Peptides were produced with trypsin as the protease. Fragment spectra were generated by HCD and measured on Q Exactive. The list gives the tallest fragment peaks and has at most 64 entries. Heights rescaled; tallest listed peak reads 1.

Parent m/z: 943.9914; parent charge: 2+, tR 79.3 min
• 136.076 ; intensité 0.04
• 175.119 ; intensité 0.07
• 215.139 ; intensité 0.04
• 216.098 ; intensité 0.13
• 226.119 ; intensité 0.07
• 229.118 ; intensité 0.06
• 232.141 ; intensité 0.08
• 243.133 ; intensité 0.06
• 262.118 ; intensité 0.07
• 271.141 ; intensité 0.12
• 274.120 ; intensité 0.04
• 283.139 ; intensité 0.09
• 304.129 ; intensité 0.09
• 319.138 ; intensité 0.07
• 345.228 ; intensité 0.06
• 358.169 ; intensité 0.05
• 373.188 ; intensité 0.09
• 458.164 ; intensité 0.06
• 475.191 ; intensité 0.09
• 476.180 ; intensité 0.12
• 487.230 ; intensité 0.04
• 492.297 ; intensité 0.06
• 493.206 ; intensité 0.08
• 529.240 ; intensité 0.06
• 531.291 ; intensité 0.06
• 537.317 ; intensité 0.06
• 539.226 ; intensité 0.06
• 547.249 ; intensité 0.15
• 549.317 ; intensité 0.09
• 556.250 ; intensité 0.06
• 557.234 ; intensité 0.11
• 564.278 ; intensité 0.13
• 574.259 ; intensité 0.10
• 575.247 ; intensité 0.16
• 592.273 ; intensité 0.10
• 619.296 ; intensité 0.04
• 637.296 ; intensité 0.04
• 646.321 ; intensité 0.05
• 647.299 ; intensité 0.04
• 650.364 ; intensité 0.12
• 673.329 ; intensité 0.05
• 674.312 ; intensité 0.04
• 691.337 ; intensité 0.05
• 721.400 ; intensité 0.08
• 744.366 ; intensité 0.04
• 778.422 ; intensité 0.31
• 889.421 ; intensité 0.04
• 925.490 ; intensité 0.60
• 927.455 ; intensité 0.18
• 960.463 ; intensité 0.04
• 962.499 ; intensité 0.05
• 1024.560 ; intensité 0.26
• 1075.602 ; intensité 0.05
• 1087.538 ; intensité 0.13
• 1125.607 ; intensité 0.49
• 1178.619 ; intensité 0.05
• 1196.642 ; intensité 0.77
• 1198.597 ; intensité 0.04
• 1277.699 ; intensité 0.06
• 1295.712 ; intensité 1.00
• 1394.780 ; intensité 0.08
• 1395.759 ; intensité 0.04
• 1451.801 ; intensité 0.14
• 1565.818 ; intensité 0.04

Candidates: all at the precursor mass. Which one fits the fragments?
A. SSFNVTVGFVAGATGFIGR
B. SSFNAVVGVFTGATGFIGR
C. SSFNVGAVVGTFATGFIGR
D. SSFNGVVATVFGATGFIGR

Answer: D

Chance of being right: 99%
Fragment matches: 175.119 (y1) | 232.141 (y2) | 262.118 (FN internal) | 271.141 (NGV internal) | 304.129 (b3-H2O) | 319.138 (FNG internal) | 345.228 (y3) | 475.191 (b5-H2O) | 476.180 (b5-NH3) | 492.297 (y4) | 493.206 (b5) | 549.317 (y5) | 564.278 (a6) | 574.259 (b6-H2O) | 575.247 (b6-NH3) | 592.273 (b6) | 650.364 (y6) | 673.329 (b7-H2O) | 674.312 (b7-NH3) | 691.337 (b7) | 721.400 (y7) | 744.366 (b8-H2O) | 778.422 (y8) | 925.490 (y9) | 962.499 (b10) | 1024.560 (y10) | 1125.607 (y11) | 1196.642 (y12) | 1277.699 (y13-H2O) | 1295.712 (y13) | 1394.780 (y14) | 1451.801 (y15)